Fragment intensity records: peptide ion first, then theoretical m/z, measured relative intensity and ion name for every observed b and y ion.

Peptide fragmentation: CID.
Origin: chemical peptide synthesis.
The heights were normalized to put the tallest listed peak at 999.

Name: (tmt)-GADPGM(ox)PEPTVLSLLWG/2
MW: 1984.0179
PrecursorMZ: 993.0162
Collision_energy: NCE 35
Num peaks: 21
358.229 105 b2
375.203 158 y3
473.256 316 b3
575.319 53 y5
627.330 105 b5
688.403 105 y6
774.365 999 b6
787.471 105 y7
871.418 368 b7
888.519 105 y8
1000.461 263 b8
1097.513 158 b9
1114.614 105 y10
1198.561 158 b10
1211.667 631 y11
1297.630 316 b11
1410.714 210 b12
1512.777 158 y14
1610.830 263 b14
1627.804 53 y15
1723.914 158 b15

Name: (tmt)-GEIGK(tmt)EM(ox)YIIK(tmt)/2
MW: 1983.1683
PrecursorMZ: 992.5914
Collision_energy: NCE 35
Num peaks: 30
287.192 20 b1
376.276 999 y1
416.234 320 b2
472.302 20 b5^2
489.360 729 y2
529.318 230 b3
536.824 60 b6^2
586.340 70 b4
602.444 260 y3
610.341 40 b7^2
691.873 120 b8^2
699.925 20 y7^2
728.436 190 y8^2
748.415 390 b9^2
765.507 250 y4
784.978 649 y9^2
804.957 529 b10^2
849.499 240 y10^2
912.543 310 y5
943.598 380 b5
1041.585 120 y6
1072.640 699 b6
1219.676 110 b7
1382.739 200 b8
1398.843 40 y7
1455.865 270 y8
1495.823 519 b9
1568.949 150 y9
1608.907 889 b10
1697.991 10 y10

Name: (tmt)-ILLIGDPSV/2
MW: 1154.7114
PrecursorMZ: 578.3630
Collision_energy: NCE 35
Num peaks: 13
205.118 20 y2
302.171 589 y3
343.254 10 b1
417.198 40 y4
456.338 80 b2
474.219 270 y5
587.304 80 y6
682.506 440 b4
700.388 40 y7
739.528 60 b5
813.472 10 y8
854.555 999 b6
1038.640 10 b8

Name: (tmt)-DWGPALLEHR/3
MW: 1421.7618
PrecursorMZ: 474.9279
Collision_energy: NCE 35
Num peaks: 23
156.593 40 y2^2
175.119 90 y1
221.114 10 y3^2
277.656 170 y4^2
312.178 330 y2
334.198 290 y5^2
345.197 80 b1
369.716 50 y6^2
418.243 290 y7^2
441.220 829 y3
446.754 20 y8^2
531.276 40 b2
539.793 140 y9^2
554.305 999 y4
588.298 709 b3
624.832 160 b9^2
667.389 420 y5
738.426 190 y6
756.388 789 b5
835.478 20 y7
869.472 300 b6
982.556 30 b7
1111.599 50 b8

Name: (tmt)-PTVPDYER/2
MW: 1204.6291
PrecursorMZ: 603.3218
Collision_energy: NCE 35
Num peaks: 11
175.119 50 y1
428.271 80 b2
467.225 999 y3
527.339 310 b3
582.252 30 y4
679.305 160 y5
739.419 979 b5
778.373 40 y6
879.421 30 y7
902.482 60 b6
1031.525 170 b7

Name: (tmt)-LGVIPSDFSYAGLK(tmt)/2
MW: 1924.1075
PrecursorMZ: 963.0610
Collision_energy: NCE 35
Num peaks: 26
343.254 90 b1
376.276 90 y1
400.276 280 b2
489.360 30 y2
499.344 619 b3
546.381 140 y3
612.428 579 b4
617.418 90 y4
657.351 10 y10^2
780.482 60 y5
796.513 20 b6
867.514 70 y6
911.540 310 b7
1014.582 420 y7
1058.608 30 b8
1129.609 40 y8
1145.640 30 b9
1216.641 40 y9
1308.704 30 b10
1313.694 999 y10
1379.741 60 b11
1426.778 190 y11
1436.762 30 b12
1525.846 20 y12
1549.846 50 b13
1582.868 100 y13

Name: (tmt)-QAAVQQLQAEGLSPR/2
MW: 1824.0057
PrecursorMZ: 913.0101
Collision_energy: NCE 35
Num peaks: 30
272.172 70 y2
358.229 629 b1
359.204 170 y3
429.266 619 b2
472.288 140 y4
500.303 999 b3
529.309 939 y5
549.799 20 y10^2
599.371 819 b4
658.352 220 y6
698.881 70 y13^2
727.430 559 b5
729.389 460 y7
734.399 20 y14^2
855.489 669 b6
857.448 410 y8
968.573 500 b7
970.532 450 y9
1096.631 490 b8
1098.590 490 y10
1167.668 300 b9
1226.649 869 y11
1296.711 719 b10
1325.717 669 y12
1353.732 110 b11
1396.754 559 y13
1466.816 190 b12
1467.791 929 y14
1553.849 180 b13
1650.901 80 b14

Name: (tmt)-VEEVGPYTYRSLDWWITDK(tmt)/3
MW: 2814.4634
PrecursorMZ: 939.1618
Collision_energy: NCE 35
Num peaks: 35
329.239 32 b1
376.276 252 y1
458.281 63 b2
491.303 32 y2
587.324 126 b3
592.350 95 y3
686.392 105 b4
705.434 95 y4
712.375 42 b10^2
743.414 84 b5
755.891 32 b11^2
774.922 11 y10^2
812.433 42 b12^2
856.454 32 y11^2
869.946 999 b13^2
891.514 84 y5
906.978 63 y12^2
962.986 84 b14^2
1003.530 42 b7
1037.036 32 y14^2
1056.025 116 b15^2
1065.547 126 y15^2
1077.593 620 y6
1104.578 32 b8
1112.568 42 b16^2
1115.081 116 y16^2
1163.091 11 b17^2
1179.602 74 y17^2
1192.620 32 y7
1220.605 484 b18^2
1244.123 126 y18^2
1267.641 21 b9
1305.704 11 y8
1392.736 32 y9
1738.885 21 b13

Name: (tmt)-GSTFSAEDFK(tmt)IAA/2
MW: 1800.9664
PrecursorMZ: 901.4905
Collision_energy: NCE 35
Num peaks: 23
287.192 10 b1
374.224 30 b2
447.268 20 y6^2
475.271 50 b3
590.824 20 y9^2
622.340 80 b4
631.434 50 y4
709.372 80 b5
764.906 999 b10^2
778.502 490 y5
780.409 70 b6
821.448 669 b11^2
856.967 589 b12^2
893.529 40 y6
909.452 80 b7
1022.572 70 y7
1024.479 639 b8
1093.609 70 y8
1171.547 60 b9
1180.641 90 y9
1327.710 50 y10
1428.757 30 y11
1515.789 20 y12

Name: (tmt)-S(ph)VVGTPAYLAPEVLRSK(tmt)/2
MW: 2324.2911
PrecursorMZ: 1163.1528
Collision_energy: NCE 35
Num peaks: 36
376.276 30 y1
397.169 40 b1
463.308 40 y2
496.237 20 b2
595.305 120 b3
619.409 60 y3
652.327 40 b4
732.493 60 y4
753.375 30 b5
786.969 110 y12^2
831.561 170 y5
837.493 20 y13^2
866.004 60 y14^2
915.538 60 y15^2
921.464 50 b7
932.003 20 b15^2
960.604 20 y6
965.072 120 y16^2
975.519 30 b16^2
1057.657 719 y7
1084.528 170 b8
1128.694 430 y8
1197.612 90 b9
1241.778 240 y9
1268.649 160 b10
1404.841 200 y10
1475.878 40 y11
1494.744 30 b12
1572.931 999 y12
1593.813 10 b13
1673.979 120 y13
1706.897 10 b14
1731.000 320 y14
1830.069 140 y15
1862.998 10 b15
1929.137 70 y16

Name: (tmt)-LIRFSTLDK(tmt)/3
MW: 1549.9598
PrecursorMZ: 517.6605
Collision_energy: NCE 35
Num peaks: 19
188.642 10 y1^2
302.697 10 y3^2
306.723 130 b3^2
343.254 40 b1
376.276 490 y1
380.258 20 b4^2
423.774 30 b5^2
456.338 100 b2
474.297 100 b6^2
491.303 360 y2
530.839 60 b7^2
548.322 10 y7^2
588.353 999 b8^2
604.387 200 y3
604.864 60 y8^2
705.434 60 y4
792.466 40 y5
939.535 40 y6
1175.699 20 b8

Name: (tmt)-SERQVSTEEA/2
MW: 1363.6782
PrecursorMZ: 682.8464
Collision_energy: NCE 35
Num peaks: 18
317.202 20 b1
415.240 30 b5^2
446.245 80 b2
449.188 20 y4
458.756 30 b6^2
509.280 90 b7^2
536.220 10 y5
573.801 649 b8^2
602.346 60 b3
635.288 80 y6
638.323 999 b9^2
730.405 20 b4
829.473 50 b5
916.505 20 b6
919.448 80 y8
1017.553 10 b7
1048.491 20 y9
1146.595 40 b8